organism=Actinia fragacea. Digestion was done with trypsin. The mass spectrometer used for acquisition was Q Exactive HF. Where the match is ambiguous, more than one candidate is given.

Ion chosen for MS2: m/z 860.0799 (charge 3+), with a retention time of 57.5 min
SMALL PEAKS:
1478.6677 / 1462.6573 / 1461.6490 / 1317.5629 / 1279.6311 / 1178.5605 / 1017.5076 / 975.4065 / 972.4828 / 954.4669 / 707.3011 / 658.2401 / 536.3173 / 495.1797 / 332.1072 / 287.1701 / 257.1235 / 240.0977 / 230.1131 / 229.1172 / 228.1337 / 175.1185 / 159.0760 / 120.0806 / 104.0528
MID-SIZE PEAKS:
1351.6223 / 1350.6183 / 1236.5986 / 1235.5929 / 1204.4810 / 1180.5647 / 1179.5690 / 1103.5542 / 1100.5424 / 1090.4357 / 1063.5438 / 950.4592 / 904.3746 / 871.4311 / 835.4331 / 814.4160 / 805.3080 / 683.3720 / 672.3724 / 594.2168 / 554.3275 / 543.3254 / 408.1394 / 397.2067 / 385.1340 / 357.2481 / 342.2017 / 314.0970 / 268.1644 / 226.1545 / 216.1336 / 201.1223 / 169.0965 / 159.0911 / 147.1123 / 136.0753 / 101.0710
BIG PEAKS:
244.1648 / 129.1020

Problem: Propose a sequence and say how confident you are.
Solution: ASKPAVEMGTQQDGDIDYEWLPK
Estimated probability: 0.99

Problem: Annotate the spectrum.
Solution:
m/z 147.1123: y1
m/z 244.1648: y2
m/z 357.2481: y3
m/z 543.3254: y4
m/z 672.3724: y5
m/z 835.4331: y6
m/z 950.4592: y7
m/z 1063.5438: y8
m/z 1178.5605: y9
m/z 1235.5929: y10
m/z 1350.6183: y11
m/z 1478.6677: y12
m/z 159.0760: b2
m/z 287.1701: b3
m/z 228.1337: b5++
m/z 554.3275: b6
m/z 683.3720: b7
m/z 814.4160: b8
m/z 871.4311: b9
m/z 972.4828: b10
m/z 1100.5424: b11
m/z 129.1020: y1-H2O
m/z 226.1545: y2-H2O
m/z 1461.6490: y12-NH3
m/z 536.3173: b6-H2O
m/z 954.4669: b10-H2O
m/z 169.0965: PA internal
m/z 201.1223: VE-CO internal
m/z 216.1336: SK internal
m/z 229.1172: VE internal
m/z 230.1131: TQ internal
m/z 257.1235: QQ internal
m/z 268.1644: PAV internal
m/z 397.2067: PAVE internal
m/z 408.1394: DYE internal
m/z 594.2168: DYEW internal
m/z 101.0710: Q immonium
m/z 104.0528: M immonium
m/z 136.0753: Y immonium
m/z 159.0911: W immonium
m/z 1236.5986: y10 M+1
m/z 1351.6223: y11 M+1
m/z 1462.6573: y12-NH3 M+1

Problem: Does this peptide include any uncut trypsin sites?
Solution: None were missed.

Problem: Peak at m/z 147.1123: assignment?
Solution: m/z 147.1123: y1, the last residue (K), charge 1+.